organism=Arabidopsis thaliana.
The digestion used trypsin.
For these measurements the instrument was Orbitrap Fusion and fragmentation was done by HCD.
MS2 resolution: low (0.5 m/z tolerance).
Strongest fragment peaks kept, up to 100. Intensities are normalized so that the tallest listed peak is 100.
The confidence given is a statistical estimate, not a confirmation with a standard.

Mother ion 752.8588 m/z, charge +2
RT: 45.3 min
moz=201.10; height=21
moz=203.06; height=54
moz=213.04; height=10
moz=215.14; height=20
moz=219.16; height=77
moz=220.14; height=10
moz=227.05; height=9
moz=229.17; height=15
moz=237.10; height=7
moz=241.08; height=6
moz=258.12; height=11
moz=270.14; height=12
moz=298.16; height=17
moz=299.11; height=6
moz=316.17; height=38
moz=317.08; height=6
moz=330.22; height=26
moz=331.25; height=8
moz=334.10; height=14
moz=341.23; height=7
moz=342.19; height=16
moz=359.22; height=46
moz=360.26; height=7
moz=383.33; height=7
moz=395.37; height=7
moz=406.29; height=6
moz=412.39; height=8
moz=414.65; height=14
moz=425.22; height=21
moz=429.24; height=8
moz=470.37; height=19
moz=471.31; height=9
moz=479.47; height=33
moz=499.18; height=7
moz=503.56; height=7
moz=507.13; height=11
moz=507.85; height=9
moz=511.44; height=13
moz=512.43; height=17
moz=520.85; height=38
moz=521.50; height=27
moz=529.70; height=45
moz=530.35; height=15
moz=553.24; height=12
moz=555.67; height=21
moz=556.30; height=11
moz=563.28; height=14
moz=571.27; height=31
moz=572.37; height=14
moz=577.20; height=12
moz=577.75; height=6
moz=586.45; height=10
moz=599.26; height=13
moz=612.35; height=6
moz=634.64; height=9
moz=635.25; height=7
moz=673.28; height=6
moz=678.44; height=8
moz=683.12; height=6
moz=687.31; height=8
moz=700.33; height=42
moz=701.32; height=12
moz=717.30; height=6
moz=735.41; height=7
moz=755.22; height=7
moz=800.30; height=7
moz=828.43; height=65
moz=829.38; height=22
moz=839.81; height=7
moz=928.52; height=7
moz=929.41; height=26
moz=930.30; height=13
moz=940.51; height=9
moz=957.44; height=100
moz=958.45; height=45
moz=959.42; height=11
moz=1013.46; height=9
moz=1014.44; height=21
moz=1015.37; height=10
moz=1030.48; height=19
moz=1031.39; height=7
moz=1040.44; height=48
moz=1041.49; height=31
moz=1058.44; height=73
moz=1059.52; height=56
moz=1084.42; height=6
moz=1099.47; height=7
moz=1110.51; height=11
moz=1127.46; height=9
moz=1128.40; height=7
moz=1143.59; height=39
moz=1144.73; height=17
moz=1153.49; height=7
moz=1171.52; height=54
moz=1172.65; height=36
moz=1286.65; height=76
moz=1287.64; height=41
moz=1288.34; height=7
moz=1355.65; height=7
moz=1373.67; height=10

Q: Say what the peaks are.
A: 219.16 = y2; 334.10 = y3; 203.06 = b2; 359.22 = b3; 571.27 = b5; 700.33 = b6; 828.43 = b7; 957.44 = b8; 479.47 = b8²⁺; 1058.44 = b9; 1171.52 = b10; 586.45 = b10²⁺; 1286.65 = b11; 1373.67 = b12; 687.31 = b12²⁺; 201.10 = y2-H2O; 316.17 = y3-H2O; 429.24 = y4-H2O; 341.23 = b3-H2O; 342.19 = b3-NH3; 553.24 = b5-H2O; 1040.44 = b9-H2O; 1153.49 = b10-H2O; 1355.65 = b12-H2O; 929.41 = a8; 1030.48 = a9; 360.26 = b3 13C; 572.37 = b5 13C; 701.32 = b6 13C; 829.38 = b7 13C; 958.45 = b8 13C; 1041.49 = b9-H2O 13C; 1059.52 = b9 13C; 1172.65 = b10 13C; 1287.64 = b11 13C

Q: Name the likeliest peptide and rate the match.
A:
1) TTRPDEQETLDSL 99%